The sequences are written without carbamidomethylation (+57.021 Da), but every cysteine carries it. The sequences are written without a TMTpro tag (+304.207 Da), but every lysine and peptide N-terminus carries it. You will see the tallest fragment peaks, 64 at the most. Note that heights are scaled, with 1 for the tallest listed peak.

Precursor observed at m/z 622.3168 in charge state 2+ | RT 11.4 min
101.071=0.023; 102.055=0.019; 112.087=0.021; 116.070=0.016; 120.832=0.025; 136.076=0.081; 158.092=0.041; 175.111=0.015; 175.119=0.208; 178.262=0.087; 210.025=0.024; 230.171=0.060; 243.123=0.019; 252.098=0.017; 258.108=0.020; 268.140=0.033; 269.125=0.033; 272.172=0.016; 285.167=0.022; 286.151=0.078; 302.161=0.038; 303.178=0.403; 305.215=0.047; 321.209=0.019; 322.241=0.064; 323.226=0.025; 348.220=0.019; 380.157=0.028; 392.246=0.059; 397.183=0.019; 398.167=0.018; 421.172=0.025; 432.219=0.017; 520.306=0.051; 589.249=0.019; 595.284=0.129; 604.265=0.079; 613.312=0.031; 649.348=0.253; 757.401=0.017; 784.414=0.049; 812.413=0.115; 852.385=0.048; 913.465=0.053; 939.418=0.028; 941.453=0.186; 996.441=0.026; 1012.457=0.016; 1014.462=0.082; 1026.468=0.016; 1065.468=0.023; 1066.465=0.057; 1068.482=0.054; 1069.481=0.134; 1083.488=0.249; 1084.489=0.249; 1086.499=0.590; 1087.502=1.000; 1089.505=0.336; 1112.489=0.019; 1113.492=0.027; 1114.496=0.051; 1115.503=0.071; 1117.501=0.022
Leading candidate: SQEYEQR, near certain, 99%
Molecular formula: C46[13C]7H83N13[15N]2O19
Calculated monoisotopic mass: 1242.6165 Da
Matched intensity: 34%
Bond coverage: 6 of 6
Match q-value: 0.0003
Protein match: Cytoskeleton-associated protein 4 (Ckap4, Q8BMK4)
Position in protein: 421-427
Taxon: Mus musculus
Order not fixed by the main ion series: none
Peak assignments: {"imm Q": 101.071, "imm E": 102.055, "imm R-NH3": 112.087, "imm Y": 136.076, "y(1)-NH3": 158.092, "y(1)": 175.119, "y(2)-H2O": 285.167, "y(2)-NH3": 286.151, "y(2)": 303.178, "tag ion": 305.215, "b(1)": 392.246, "int QEY": 421.172, "y(3)": 432.219, "b(2)": 520.306, "y(4)": 595.284, "precursor-H2O 2+": 613.312, "b(3)": 649.348, "a(4)": 784.414, "b(4)": 812.413, "y(6)": 852.385, "a(5)": 913.465, "b(5)": 941.453}

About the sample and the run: The sample was prepared from Mus musculus. Experimental condition: material: heart. The protease used was trypsin. Mass spectrometer Orbitrap Fusion Lumos, fragmentation HCD.